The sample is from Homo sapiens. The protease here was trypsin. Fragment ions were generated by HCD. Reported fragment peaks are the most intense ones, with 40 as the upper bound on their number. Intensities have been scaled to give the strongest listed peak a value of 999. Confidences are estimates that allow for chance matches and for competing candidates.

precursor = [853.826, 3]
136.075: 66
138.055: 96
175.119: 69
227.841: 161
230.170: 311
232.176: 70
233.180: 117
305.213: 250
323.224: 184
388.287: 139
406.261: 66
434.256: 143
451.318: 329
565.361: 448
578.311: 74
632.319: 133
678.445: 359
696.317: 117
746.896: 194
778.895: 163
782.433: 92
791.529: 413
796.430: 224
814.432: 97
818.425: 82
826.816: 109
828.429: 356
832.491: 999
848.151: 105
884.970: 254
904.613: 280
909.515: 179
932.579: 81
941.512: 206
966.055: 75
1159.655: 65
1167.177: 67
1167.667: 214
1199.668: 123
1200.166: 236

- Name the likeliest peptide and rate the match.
  (tmtpro)-EM(ox)DANK(tmtpro)ENVILINK(tmtpro), 99%

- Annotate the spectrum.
  tag ion = 305.213, a(1) = 406.261, b(1) = 434.256, y(1) = 451.318, y(2) = 565.361, b(3)-CH4SO = 632.319, y(3) = 678.445, b(3) = 696.317, b(8)(2+) = 778.895, y(4) = 791.529, b(9)(2+) = 828.429, p-CH4SO(3+) = 832.491, p-NH3(3+) = 848.151, b(10)(2+) = 884.970, y(5) = 904.613, y(11)(2+) = 932.579, b(11)(2+) = 941.512

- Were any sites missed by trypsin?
  1 missed, following K6.

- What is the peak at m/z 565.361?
  The signal at m/z 565.361 corresponds to y(2), namely the last 2 residues (NK), charge 1+.